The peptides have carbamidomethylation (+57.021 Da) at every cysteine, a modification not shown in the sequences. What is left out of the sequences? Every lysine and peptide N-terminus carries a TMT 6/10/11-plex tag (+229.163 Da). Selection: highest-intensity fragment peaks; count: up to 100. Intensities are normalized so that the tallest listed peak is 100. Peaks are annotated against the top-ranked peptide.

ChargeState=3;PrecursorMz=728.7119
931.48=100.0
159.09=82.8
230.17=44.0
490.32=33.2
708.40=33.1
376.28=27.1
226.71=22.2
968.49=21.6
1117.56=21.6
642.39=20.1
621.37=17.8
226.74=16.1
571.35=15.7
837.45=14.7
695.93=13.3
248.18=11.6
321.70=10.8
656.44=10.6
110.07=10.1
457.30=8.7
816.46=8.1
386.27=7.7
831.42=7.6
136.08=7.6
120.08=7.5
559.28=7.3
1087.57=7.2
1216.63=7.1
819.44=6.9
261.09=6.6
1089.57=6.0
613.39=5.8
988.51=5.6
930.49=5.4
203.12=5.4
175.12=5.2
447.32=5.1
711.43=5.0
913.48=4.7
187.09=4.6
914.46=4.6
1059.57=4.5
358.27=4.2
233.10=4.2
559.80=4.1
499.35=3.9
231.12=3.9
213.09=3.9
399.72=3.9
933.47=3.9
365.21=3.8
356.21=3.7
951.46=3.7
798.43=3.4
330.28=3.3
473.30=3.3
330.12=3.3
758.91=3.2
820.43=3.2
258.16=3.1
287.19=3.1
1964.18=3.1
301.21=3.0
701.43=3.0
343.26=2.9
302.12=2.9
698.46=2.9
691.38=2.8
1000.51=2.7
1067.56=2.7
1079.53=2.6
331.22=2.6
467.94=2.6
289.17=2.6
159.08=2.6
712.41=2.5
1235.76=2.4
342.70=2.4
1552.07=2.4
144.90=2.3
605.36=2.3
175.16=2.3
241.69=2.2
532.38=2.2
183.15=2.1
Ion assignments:
y1 +K: 376.28
y2 +N: 490.32
y3 +M: 621.37
y4 +S: 708.40
y5 +E: 837.45
y6 +M: 968.49
y7 +V: 1067.56
b1 +A: 301.21
b3 +GV: 457.30
b4 +N: 571.35
b5 +A: 642.39
b7 +SS: 816.46
b8 +D: 931.48
b9 +W: 1117.56
b10 +V: 1216.63
y1-H2O: 358.27
y2-NH3: 473.30
y4-NH3: 691.38
y5-H2O: 819.44
y6-NH3: 951.46
b8-H2O: 913.48
b8-NH3: 914.46
a9: 1089.57
internal AS: 159.08
internal VM-CO: 203.12
internal VM: 231.12
internal ME-CO: 233.10
internal ME: 261.09
internal DW: 302.12
W immonium: 159.09
intact tag: 230.17
Assignment: AGVNASSDWVMESMNK
P(correct): 99%
Lower-ranked matches: none
Modifications: only the fixed ones
Molecular formula: C87[13C]8H152N22[15N]2O30S2
Calculated mass: 2183.0757 Da
Error: +17.5 ppm
Share of listed intensity explained: 65%
Bond coverage: 13 of 15
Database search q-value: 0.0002
Residues whose order the peaks leave open: G2-V3

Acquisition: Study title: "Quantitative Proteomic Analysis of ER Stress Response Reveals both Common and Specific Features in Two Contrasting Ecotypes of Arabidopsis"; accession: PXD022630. The biological source of the sample is Arabidopsis thaliana. Proteolytic enzyme: trypsin. Setup: Q Exactive, HCD.